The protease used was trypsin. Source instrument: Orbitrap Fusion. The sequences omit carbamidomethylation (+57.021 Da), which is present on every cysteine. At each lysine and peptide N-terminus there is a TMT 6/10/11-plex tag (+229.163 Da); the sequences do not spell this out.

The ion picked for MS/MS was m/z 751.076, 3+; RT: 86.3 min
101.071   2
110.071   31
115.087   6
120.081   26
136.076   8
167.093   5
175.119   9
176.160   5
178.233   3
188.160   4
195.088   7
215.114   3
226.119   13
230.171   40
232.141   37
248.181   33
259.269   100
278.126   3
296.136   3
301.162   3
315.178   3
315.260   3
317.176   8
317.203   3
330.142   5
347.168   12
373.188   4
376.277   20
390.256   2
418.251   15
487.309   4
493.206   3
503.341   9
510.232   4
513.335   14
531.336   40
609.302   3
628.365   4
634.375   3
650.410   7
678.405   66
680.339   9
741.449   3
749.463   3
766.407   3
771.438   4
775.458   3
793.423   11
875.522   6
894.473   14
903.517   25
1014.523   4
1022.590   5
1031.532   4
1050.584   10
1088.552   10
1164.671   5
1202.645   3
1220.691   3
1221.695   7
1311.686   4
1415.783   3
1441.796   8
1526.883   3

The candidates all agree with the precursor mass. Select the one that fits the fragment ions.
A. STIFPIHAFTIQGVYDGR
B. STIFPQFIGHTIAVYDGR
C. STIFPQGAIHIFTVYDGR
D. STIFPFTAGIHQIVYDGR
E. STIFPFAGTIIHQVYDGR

B, namely STIFPQFIGHTIAVYDGR.

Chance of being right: 0.99
Ion assignments: 175.119 (y1), 232.141 (y2), 347.168 (y3), 510.232 (y4), 609.302 (y5), 680.339 (y6), 793.423 (y7), 894.473 (y8), 1031.532 (y9), 1088.552 (y10), 317.203 (b1), 418.251 (b2), 531.336 (b3), 678.405 (b4), 775.458 (b5), 903.517 (b6), 1050.584 (b7), 1220.691 (b9), 215.114 (y2-NH3), 330.142 (y3-NH3), 493.206 (y4-NH3), 390.256 (a2), 503.341 (a3), 650.410 (a4), 875.522 (a6), 1022.590 (a7), 167.093 (int GH-CO), 195.088 (int GH), 226.119 (int PQ), 278.126 (int GHT-H2O), 296.136 (int GHT), 373.188 (int FPQ), 101.071 (Q immonium), 110.071 (H immonium), 120.081 (F immonium), 136.076 (Y immonium), 230.171 (tag ion)